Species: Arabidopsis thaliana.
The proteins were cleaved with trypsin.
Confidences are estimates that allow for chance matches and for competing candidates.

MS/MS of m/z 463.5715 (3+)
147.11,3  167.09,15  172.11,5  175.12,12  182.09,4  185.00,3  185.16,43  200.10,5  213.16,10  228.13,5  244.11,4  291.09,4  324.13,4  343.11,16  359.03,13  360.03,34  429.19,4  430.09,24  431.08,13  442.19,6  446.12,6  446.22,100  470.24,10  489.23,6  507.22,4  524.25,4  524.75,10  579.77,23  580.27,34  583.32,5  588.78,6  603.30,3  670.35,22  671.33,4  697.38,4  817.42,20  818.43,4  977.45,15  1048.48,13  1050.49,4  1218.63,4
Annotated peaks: 147.11 y1+ +K, 470.24 y3+ +H[+57.0215]E, 583.32 y4+ +L, 670.35 y5+ +S, 817.42 y6+ +F, 977.45 y7+ +C[+57.0215], 489.23 y7++, 1048.48 y8+ +A, 524.75 y8++, 588.78 y9++ +Q, 213.16 b2+ +LV, 579.77 y9-H2O++, 580.27 y9-NH3++, 185.16 a2+, 172.11 internal QA-CO, 200.10 internal QA, 228.13 internal VQ, 324.13 internal H[+57.0215]E, 524.25 internal SLH[+57.0215]E
Candidate: LVQAC[+57.0215]FSLH[+57.0215]EK, probability 0.75 or LVQAC[+57.0215]FSLHE[+57.0215]K, probability 0.15
Precursor neutral mass: 1387.693 Da